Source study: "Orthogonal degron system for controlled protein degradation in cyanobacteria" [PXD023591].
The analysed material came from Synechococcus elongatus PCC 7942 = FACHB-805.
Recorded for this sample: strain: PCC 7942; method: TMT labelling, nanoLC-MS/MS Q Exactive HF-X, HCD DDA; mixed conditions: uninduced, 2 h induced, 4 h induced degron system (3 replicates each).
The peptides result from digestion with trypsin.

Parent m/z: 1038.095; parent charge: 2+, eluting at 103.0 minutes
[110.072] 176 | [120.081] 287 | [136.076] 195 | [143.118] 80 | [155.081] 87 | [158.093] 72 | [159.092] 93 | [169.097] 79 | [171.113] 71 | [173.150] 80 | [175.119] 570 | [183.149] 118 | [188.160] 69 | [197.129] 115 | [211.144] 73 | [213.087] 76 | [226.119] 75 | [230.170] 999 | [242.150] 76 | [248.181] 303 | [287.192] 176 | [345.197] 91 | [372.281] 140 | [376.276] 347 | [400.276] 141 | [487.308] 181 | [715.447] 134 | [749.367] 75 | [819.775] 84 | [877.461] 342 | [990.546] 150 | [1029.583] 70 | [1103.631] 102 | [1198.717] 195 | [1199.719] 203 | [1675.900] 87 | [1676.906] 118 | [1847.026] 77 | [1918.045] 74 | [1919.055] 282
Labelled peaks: 230.170: tag ion | 175.119: y1 | 877.461: b6 | 120.081: Imm-F | 1199.719: y11 iso1 | 1198.717: y11 | 487.308: b3 | 287.192: b1 | 990.546: b7 | 400.276: b2 | 372.281: a2 | 715.447: y7 | 1676.906: y15 iso1 | 1103.631: b8 | 1675.900: y15 | 158.093: y1-NH3 | 1029.583: prec-NH3²⁺
Proposed peptide: [TMT6plex]-GLSFQDLIQEGSLGLIR [near certain, 99%]
Chemical formula: C90[13C]4H156N23[15N]O28